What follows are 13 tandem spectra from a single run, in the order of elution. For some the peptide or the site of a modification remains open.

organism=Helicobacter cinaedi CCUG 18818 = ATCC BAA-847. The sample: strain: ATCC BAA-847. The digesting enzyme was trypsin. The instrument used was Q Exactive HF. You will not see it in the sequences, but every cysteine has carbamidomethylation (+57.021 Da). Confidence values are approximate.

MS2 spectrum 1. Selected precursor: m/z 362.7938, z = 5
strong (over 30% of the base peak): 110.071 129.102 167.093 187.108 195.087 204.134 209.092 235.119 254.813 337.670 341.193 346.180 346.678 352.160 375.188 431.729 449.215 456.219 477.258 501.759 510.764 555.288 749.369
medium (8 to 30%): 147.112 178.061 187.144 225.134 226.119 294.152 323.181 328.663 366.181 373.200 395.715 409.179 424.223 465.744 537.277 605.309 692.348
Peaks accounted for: [(147.112, "y1"), (204.134, "y2"), (341.193, "y3"), (456.219, "y4"), (555.288, "y5"), (692.348, "y6"), (346.678, "y6^2+"), (749.369, "y7"), (375.188, "y7^2+"), (431.729, "y8^2+"), (510.764, "y10^2+"), (477.258, "b4"), (346.180, "b6^2+"), (395.715, "b7^2+"), (424.223, "b8^2+"), (129.102, "y1-H2O"), (187.108, "y2-NH3"), (323.181, "y3-H2O"), (537.277, "y5-H2O"), (366.181, "y7-H2O^2+"), (501.759, "y10-H2O^2+"), (225.134, "b2-H2O"), (226.119, "b2-NH3"), (337.670, "b6-NH3^2+"), (465.744, "b9-H2O^2+"), (167.093, "int(GH-CO)"), (195.087, "int(GH)"), (235.119, "int(PH)"), (352.160, "int(HVN[Deamidated])"), (449.215, "int(PHVN[Deamidated])"), (110.071, "immonium H")]
Top candidate: NKPHVN[Deamidated]VGTIGHVDHGK
Match probability: 0.95
Alternative assignments: -
Precursor mass error: +2.4 ppm
Measured neutral mass: 1808.933 Da

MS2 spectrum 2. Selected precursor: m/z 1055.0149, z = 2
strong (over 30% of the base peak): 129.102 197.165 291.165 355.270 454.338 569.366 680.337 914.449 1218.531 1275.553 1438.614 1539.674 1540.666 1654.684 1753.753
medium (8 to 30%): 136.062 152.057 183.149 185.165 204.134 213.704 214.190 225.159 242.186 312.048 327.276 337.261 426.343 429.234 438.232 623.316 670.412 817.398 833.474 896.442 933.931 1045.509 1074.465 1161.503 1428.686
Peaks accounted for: [(204.134, "y2"), (291.165, "y3"), (438.232, "y4"), (623.316, "y7"), (680.337, "y8"), (817.398, "y9"), (914.449, "y10"), (1074.465, "y11"), (1161.503, "y12"), (1218.531, "y13"), (1275.553, "y14"), (1438.614, "y15"), (1539.674, "y16"), (1654.684, "y17"), (1753.753, "y18"), (933.931, "y19^2+"), (242.186, "b2"), (355.270, "b3"), (454.338, "b4"), (569.366, "b5"), (670.412, "b6"), (833.474, "b7"), (1428.686, "b13"), (129.102, "y1-H2O"), (896.442, "y10-H2O"), (225.159, "b2-NH3"), (337.261, "b3-H2O"), (214.190, "a2"), (327.276, "a3"), (426.343, "a4"), (1045.509, "precursor-H2O^2+"), (429.234, "int(IVDT)"), (1540.666, "y16 13C")]
Top candidate: KIIVDTYGGSCPHGGGAFSGK as its M+1 isotope
Match probability: 0.99
Alternative assignments: -
Measured neutral mass: 2108.015 Da (M+1 peak)

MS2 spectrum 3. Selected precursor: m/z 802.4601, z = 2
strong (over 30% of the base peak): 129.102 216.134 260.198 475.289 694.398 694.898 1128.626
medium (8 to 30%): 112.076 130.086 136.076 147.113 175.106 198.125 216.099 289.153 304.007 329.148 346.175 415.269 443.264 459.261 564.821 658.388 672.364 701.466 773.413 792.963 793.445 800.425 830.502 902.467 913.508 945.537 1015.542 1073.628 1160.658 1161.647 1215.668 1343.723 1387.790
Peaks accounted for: [(147.113, "y1"), (260.198, "y2"), (475.289, "y4"), (701.466, "y6"), (830.502, "y7"), (945.537, "y8"), (1073.628, "y9"), (1160.658, "y10"), (1387.790, "y13"), (694.398, "y13^2+"), (216.134, "b2"), (443.264, "b5"), (658.388, "b7"), (773.413, "b8"), (902.467, "b9"), (1015.542, "b10"), (1128.626, "b11"), (564.821, "b11^2+"), (1215.668, "b12"), (1343.723, "b13"), (672.364, "b13^2+"), (129.102, "y1-H2O"), (130.086, "y1-NH3"), (198.125, "b2-H2O"), (415.269, "a5"), (792.963, "precursor-H2O^2+"), (793.445, "precursor-NH3^2+"), (216.099, "int(SQ)"), (694.898, "y13^2+ 13C")]
Top candidate: SKGGLSKDELISQIK as its M+1 isotope
Match probability: 0.99
Alternative assignments: -
Measured neutral mass: 1602.906 Da (M+1 peak)

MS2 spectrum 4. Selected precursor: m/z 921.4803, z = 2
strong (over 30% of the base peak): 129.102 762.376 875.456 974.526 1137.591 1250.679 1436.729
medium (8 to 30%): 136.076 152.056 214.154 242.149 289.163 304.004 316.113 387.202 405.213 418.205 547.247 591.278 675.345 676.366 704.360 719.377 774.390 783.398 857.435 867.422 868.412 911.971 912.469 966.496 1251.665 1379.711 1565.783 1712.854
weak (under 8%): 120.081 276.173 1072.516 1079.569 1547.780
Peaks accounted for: [(289.163, "y3"), (418.205, "y4"), (547.247, "y5"), (675.345, "y6"), (762.376, "y7"), (875.456, "y8"), (974.526, "y9"), (1137.591, "y10"), (1250.679, "y11"), (1379.711, "y12"), (1436.729, "y13"), (1565.783, "y14"), (783.398, "y14^2+"), (1712.854, "y15"), (276.173, "b2"), (405.213, "b3"), (591.278, "b5"), (704.360, "b6"), (867.422, "b7"), (966.496, "b8"), (1079.569, "b9"), (857.435, "y8-H2O"), (1547.780, "y14-H2O"), (774.390, "y14-H2O^2+"), (387.202, "b3-H2O"), (676.366, "a6"), (911.971, "precursor-H2O^2+"), (912.469, "precursor-NH3^2+"), (316.113, "int(EGE)"), (120.081, "immonium F"), (136.076, "immonium Y")]
Top candidate: KFEGEIYVLSKEEGGR as its M+1 isotope
Match probability: 0.99
Alternative assignments: -
Measured neutral mass: 1840.946 Da (M+1 peak)

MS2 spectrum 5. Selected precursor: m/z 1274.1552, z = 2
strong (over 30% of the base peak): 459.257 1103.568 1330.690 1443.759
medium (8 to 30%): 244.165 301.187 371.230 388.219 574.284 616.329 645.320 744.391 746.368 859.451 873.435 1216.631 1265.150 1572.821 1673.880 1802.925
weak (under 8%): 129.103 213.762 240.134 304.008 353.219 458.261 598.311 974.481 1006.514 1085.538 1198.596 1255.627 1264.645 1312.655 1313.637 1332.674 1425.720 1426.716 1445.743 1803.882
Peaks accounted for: [(244.165, "y2"), (301.187, "y3"), (388.219, "y4"), (459.257, "y5"), (574.284, "y6"), (645.320, "y7"), (746.368, "y8"), (859.451, "y9"), (1006.514, "y10"), (1103.568, "y11"), (1330.690, "y13"), (1572.821, "y15"), (1673.880, "y16"), (1802.925, "y17"), (371.230, "b3"), (458.261, "b4"), (616.329, "b6"), (744.391, "b7"), (873.435, "b8"), (974.481, "b9"), (129.103, "y1-H2O"), (240.134, "b2-H2O"), (353.219, "b3-H2O"), (598.311, "b6-H2O"), (1198.596, "b11-H2O"), (1312.655, "b12-H2O"), (1313.637, "b12-NH3"), (1425.720, "b13-H2O"), (1426.716, "b13-NH3"), (1264.645, "precursor-H2O^2+"), (1265.150, "precursor-NH3^2+")]
Top candidate: KELSSAQETEINLPFITADASGPK as its M+1 isotope
Match probability: 0.99
Alternative assignments: -
Measured neutral mass: 2546.296 Da (M+1 peak)

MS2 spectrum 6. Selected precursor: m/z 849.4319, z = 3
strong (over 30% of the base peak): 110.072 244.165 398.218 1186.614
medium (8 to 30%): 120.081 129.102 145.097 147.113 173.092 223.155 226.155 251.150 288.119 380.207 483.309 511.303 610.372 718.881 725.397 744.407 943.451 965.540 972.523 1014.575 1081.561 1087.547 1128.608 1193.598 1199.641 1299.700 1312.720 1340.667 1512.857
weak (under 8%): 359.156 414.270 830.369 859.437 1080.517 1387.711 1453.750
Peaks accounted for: [(965.540, "y8"), (1128.608, "y9"), (1199.641, "y10"), (1312.720, "y11"), (972.523, "y18^2+"), (173.092, "b2"), (288.119, "b3"), (359.156, "b4"), (145.097, "a2")]
Top candidate: TADAAGDGTTTATVLAYSIYKEGLR as its M+1 isotope
Match probability: 0.90
Alternative assignments: -
Measured neutral mass: 2545.274 Da (M+1 peak)

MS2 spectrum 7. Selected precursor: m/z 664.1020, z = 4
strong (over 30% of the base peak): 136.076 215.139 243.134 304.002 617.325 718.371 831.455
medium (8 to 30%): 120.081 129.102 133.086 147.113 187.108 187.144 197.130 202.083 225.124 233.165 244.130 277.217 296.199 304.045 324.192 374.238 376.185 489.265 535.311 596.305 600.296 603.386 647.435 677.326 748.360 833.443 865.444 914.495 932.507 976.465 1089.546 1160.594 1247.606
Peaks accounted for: [(147.113, "y1"), (374.238, "y3"), (489.265, "y4"), (617.325, "y5"), (718.371, "y6"), (831.455, "y7"), (932.507, "y8"), (243.134, "b2"), (129.102, "y1-H2O"), (600.296, "y5-NH3"), (914.495, "y8-H2O"), (225.124, "b2-H2O"), (324.192, "b3-H2O"), (596.305, "b6-H2O"), (215.139, "a2"), (187.108, "int(VS)"), (202.083, "int(SN)"), (244.130, "int(DK)"), (136.076, "immonium Y")]
Top candidate: ELVSNASDALDKLSYLTLTQDNLK as its M+2 isotope
Match probability: 0.90
Alternative assignments: -
Measured neutral mass: 2652.379 Da (M+2 peak)

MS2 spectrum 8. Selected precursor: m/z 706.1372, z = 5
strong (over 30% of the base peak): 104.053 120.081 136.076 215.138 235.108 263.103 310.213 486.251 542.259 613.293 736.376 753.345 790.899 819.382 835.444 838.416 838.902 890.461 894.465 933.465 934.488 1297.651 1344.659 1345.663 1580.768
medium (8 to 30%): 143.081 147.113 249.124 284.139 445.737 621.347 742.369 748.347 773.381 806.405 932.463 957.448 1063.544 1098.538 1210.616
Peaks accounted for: [(147.113, "y1"), (621.347, "y5"), (736.376, "y6"), (835.444, "y7"), (1063.544, "y9"), (1210.616, "y10"), (1297.651, "y11"), (742.369, "y12^2+"), (1580.768, "y13"), (790.899, "y13^2+"), (143.081, "b2"), (542.259, "b7"), (613.293, "b8"), (1098.538, "b13"), (838.902, "y14-H2O^2+"), (838.416, "b11-H2O"), (235.108, "int(SF)"), (284.139, "int(PW)"), (104.053, "immonium M"), (120.081, "immonium F")]
Top candidate: AAN[Deamidated]AGGVAVSGLEMAQNASMNPWSFEVVDSHLHK as its M+1 isotope
Match probability: 0.90
Alternative assignments: -
Measured neutral mass: 3525.650 Da (M+1 peak)

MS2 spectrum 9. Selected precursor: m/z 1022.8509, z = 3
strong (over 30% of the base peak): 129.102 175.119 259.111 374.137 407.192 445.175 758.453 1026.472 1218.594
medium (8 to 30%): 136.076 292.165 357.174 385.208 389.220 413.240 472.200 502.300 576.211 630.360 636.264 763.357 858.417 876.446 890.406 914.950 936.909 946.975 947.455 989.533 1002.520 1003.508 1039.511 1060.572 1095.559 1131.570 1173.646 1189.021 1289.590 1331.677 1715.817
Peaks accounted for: [(175.119, "y1"), (389.220, "y3"), (502.300, "y4"), (630.360, "y5"), (758.453, "y6"), (1002.520, "y8"), (1131.570, "y9"), (1218.594, "y10"), (1331.677, "y11"), (890.406, "y15^2+"), (1003.508, "y17^2+"), (1095.559, "y19^2+"), (292.165, "b2"), (407.192, "b3"), (763.357, "b6"), (876.446, "b7"), (989.533, "b8"), (1060.572, "b9"), (1173.646, "b10"), (1715.817, "y15-CH4SO"), (357.174, "int(DLQ)"), (413.240, "int(DIIA)"), (472.200, "int(DLQD)"), (136.076, "immonium Y")]
Top candidate: YKDLQDIIAILGM[Oxidation]DELSEEDKQIVDR as its M+1 isotope
Match probability: 0.99
Alternative assignments: -
Measured neutral mass: 3065.531 Da (M+1 peak)

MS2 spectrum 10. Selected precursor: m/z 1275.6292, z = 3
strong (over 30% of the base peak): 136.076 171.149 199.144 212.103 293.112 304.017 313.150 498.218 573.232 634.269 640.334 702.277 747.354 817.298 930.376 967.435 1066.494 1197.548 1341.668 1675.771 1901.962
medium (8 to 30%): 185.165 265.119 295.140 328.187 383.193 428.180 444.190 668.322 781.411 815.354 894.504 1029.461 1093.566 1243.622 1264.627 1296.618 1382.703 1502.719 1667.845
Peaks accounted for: [(634.269, "y5"), (747.354, "y6"), (967.435, "y8"), (1066.494, "y9"), (1197.548, "y10"), (1296.618, "y11"), (1675.771, "y15"), (1901.962, "y17"), (1243.622, "y23^2+"), (1341.668, "y25^2+"), (328.187, "b3"), (640.334, "b6"), (1029.461, "b9"), (1264.627, "b24^2+"), (185.165, "a2"), (212.103, "int(PN)"), (295.140, "int(PNT-H2O)"), (313.150, "int(PNT)"), (383.193, "int(PVGE)"), (428.180, "int(DPNT)"), (444.190, "int(PNTM)"), (498.218, "int(PVGED)"), (573.232, "int(PNTME)"), (702.277, "int(PNTMEE)"), (136.076, "immonium Y")]
Top candidate: IVDPNTMEELPVGEDGLILIGGHQVMVGYLNDEEK as its M+1 isotope
Match probability: 0.90
Alternative assignments: -
Measured neutral mass: 3823.866 Da (M+1 peak)

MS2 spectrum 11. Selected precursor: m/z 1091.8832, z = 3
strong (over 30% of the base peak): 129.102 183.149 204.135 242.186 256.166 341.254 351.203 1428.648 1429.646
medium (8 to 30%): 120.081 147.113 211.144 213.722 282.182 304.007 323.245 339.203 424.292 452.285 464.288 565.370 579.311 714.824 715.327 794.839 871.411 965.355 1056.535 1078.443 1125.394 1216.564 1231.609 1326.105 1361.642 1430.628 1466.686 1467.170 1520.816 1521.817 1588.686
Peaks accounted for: [(147.113, "y1"), (204.135, "y2"), (351.203, "y3"), (464.288, "y4"), (579.311, "y5"), (871.411, "y7"), (1056.535, "y9"), (1216.564, "y10"), (1428.648, "y12"), (714.824, "y12^2+"), (1588.686, "y13"), (794.839, "y13^2+"), (242.186, "b2"), (341.254, "b3"), (129.102, "y1-H2O"), (323.245, "b3-H2O"), (211.144, "b4-NH3^2+"), (282.182, "int(PIA)"), (339.203, "int(PIAG)"), (452.285, "int(PIAGL)"), (565.370, "int(PIAGLI)"), (120.081, "immonium F"), (715.327, "y12^2+ 13C"), (1429.646, "y12 13C")]
Top candidate: LKVPIAGLIENMSGFICPDCGKEYDIFGK as its M+2 isotope
Match probability: 0.70
Alternative assignments: LKVPIAGLIEN[Deamidated]MSGFICPDCGKEYDIFGK as its M+1 isotope (prob. 0.20)
Measured neutral mass: 3272.628 Da (M+2 peak)

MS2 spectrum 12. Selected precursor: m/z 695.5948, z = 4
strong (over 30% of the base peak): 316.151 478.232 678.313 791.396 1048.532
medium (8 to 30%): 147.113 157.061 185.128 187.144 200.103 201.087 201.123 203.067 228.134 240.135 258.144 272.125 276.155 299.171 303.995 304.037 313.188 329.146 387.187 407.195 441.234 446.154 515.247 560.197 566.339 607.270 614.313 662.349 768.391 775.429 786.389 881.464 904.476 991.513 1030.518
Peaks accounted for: [(147.113, "y1"), (276.155, "y2"), (407.195, "y3"), (478.232, "y4"), (607.270, "y5"), (678.313, "y6"), (791.396, "y7"), (904.476, "y8"), (991.513, "y9"), (1048.532, "y10"), (203.067, "b2"), (316.151, "b3"), (387.187, "b4"), (515.247, "b5"), (614.313, "b6"), (786.389, "b8"), (258.144, "y2-H2O"), (1030.518, "y10-H2O"), (768.391, "b8-H2O"), (881.464, "b9-H2O"), (185.128, "int(IA)"), (200.103, "int(AQ)"), (201.087, "int(AE)"), (201.123, "int(IS)"), (228.134, "int(QV)"), (272.125, "int(AEA)"), (299.171, "int(AQV)"), (313.188, "int(IAQ)"), (446.154, "int(NSDE)")]
Top candidate: SDIAQVATISANSDENIGSLIAEAMEK as its M+2 isotope
Match probability: 0.98
Alternative assignments: -
Measured neutral mass: 2778.350 Da (M+2 peak)

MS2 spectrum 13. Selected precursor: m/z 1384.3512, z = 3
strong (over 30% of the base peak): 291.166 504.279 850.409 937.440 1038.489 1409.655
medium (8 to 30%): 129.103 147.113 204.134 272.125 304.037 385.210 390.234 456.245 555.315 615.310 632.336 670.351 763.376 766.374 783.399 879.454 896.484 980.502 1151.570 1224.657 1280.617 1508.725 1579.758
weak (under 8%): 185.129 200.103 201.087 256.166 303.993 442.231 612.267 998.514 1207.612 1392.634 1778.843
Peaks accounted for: [(147.113, "y1"), (204.134, "y2"), (291.166, "y3"), (390.234, "y4"), (504.279, "y5"), (632.336, "y6"), (763.376, "y7"), (850.409, "y8"), (937.440, "y9"), (1038.489, "y10"), (1151.570, "y11"), (1280.617, "y12"), (1409.655, "y13"), (1508.725, "y14"), (1579.758, "y15"), (1778.843, "y17"), (185.129, "b2"), (256.166, "b3"), (385.210, "b4"), (456.245, "b5"), (555.315, "b6"), (783.399, "b8"), (896.484, "b9"), (1224.657, "b12"), (129.103, "y1-H2O"), (615.310, "y6-NH3"), (1392.634, "y13-NH3"), (766.374, "b8-NH3"), (879.454, "b9-NH3"), (980.502, "b10-NH3"), (200.103, "int(QA)"), (201.087, "int(AE)"), (272.125, "int(AEA)")]
Top candidate: ALAEAVNNLTNLTNSQASSLEQTAQAVEEITSSMQNVSGK as its M+2 isotope
Match probability: 0.95
Alternative assignments: -
Measured neutral mass: 4150.032 Da (M+2 peak)